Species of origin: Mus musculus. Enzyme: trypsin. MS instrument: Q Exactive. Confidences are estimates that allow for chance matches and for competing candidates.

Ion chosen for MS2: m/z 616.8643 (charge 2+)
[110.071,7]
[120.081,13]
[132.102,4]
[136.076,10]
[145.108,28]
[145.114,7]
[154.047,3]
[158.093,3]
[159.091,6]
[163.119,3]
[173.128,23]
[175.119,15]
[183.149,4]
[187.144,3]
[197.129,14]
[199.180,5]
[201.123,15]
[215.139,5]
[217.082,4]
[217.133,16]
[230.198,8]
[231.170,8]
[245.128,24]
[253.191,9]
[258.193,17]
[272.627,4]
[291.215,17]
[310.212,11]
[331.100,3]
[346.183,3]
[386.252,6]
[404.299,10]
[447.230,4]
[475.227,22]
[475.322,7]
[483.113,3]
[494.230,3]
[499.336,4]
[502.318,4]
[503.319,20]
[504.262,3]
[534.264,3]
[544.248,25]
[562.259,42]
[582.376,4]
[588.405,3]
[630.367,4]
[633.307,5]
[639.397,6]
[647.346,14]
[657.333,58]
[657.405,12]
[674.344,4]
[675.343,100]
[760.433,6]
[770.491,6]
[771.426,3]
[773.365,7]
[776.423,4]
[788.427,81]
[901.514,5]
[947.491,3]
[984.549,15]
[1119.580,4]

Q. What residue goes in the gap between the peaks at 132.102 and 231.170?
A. Gap 99.068: valine (V), residue mass 99.068.

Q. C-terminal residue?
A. The residue is leucine or isoleucine (L/I).

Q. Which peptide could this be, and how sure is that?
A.
* (itraq4)-SNESLLITVL | almost certain

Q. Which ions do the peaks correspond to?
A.
y_1 132.102
tag ion 145.108
int. SL-CO 173.128
int. IT-CO 187.144
int. IT-H2O 197.129
int. SL 201.123
int. IT 215.139
int. ES 217.082
y_2 231.170
b_2 346.183
a_3 447.230
b_3 475.227
a_4 534.264
b_4-H2O 544.248
b_4 562.259
a_5 647.346
b_5-H2O 657.333
b_5 675.343
a_6 760.433
b_6 788.427
b_7 901.514
b_8-H2O 984.549

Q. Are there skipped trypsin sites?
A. None present.

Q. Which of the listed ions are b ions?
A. b2, b3, b4, b5, b6 and b7.